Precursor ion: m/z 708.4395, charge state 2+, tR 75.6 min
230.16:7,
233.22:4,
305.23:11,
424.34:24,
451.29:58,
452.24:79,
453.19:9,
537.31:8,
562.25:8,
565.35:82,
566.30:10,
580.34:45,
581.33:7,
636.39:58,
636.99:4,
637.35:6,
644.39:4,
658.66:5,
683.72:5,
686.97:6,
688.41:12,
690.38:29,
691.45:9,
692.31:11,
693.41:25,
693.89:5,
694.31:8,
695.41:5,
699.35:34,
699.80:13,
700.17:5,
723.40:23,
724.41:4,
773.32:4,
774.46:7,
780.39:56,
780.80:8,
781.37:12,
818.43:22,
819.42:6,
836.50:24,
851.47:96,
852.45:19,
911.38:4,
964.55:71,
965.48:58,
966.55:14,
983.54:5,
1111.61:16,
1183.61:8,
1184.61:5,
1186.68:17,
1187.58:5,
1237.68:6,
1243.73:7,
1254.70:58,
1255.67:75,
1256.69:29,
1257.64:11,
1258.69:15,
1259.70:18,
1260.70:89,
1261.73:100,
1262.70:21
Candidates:
1) [TMTpro]-FIASIEK[TMTpro] [99%]
Modified residues: a TMTpro tag on the N-terminus and a TMTpro tag on K7 | Molecular formula: C54[13C]14H112N10[15N]4O17 | Calculated monoisotopic mass: 1414.8681 Da | Error: -2.6 ppm | Share of listed intensity explained: 51% | Bond coverage: 6 of 6 | Species: Homo sapiens | Precursor neutral mass: 1414.864 Da | Order not fixed by the main ion series: none
Ions assigned: [(451.29, "y1"), (580.34, "y2"), (693.41, "y3"), (780.39, "y4"), (851.47, "y5"), (964.55, "y6"), (452.24, "b1"), (565.35, "b2"), (636.39, "b3"), (723.40, "b4"), (836.50, "b5"), (562.25, "y2-H2O"), (818.43, "b5-H2O"), (424.34, "a1"), (537.31, "a2"), (699.35, "precursor-H2O²⁺"), (453.19, "b1 iso1"), (566.30, "b2 iso1"), (581.33, "y2 iso1"), (724.41, "b4 iso1"), (819.42, "b5-H2O iso1"), (852.45, "y5 iso1")]

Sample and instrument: Sampled organism(s): Homo sapiens. Experimental condition: strain: Ramos; material: cells; extract: streptavidin enrichment of probe-labelled proteins (protein-directed ABPP); method: TMT multiplex, MS3, Orbitrap; multiplexed conditions: DMSO or competitors FWG-1A, FWG-1B, FWG-2A, FWG-2B (50 µM, 3 h) followed by alkyne probes FWG-3A, FWG-3B, FWG-4A, FWG-4B (10 µM, 1 h); fraction: 09. Digestion was done with trypsin. Precursors were fragmented using CID. MS2 resolution: low (0.5 m/z tolerance).